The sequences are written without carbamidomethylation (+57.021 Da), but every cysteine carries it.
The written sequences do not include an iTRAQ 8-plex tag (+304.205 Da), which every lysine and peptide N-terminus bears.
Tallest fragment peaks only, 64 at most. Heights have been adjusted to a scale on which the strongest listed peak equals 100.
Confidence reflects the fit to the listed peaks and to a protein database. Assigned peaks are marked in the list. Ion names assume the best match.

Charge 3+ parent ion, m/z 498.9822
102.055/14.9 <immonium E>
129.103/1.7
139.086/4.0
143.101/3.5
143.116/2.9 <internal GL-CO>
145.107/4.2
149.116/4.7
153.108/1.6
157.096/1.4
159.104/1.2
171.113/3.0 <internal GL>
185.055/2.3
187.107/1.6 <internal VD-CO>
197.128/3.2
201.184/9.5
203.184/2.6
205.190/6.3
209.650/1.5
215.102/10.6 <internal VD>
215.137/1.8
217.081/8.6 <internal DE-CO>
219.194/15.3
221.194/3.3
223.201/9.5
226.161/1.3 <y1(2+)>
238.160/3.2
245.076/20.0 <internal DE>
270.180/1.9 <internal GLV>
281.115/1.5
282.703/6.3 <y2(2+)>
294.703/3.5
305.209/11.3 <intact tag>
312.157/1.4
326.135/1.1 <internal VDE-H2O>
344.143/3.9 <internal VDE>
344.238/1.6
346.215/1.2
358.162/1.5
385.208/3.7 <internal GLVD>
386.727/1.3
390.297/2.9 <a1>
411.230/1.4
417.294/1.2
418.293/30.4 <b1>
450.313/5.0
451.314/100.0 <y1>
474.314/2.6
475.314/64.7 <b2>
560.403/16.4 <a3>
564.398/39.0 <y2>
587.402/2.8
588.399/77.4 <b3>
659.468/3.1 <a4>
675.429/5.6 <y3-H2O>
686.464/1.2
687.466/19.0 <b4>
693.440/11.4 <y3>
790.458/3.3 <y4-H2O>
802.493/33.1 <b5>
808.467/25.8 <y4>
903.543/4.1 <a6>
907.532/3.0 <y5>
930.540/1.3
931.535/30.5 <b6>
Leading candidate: IGLVDELK
ID confidence: 99%
Calculated mass: 1493.9279 Da | Precursor error: -2.1 ppm | Bond coverage: 7 of 7 | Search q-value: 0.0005 | Taxon: Phaeodactylum tricornutum | Observed mass: 1493.925 Da

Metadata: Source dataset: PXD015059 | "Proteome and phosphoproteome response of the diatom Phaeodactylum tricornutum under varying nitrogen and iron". organism=Phaeodactylum tricornutum. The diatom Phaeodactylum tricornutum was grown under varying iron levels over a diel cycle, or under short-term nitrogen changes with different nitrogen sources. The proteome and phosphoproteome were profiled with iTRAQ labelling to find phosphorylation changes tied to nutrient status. Experimental condition: material: cells. Digest: trypsin. Data acquired on LTQ Orbitrap Velos.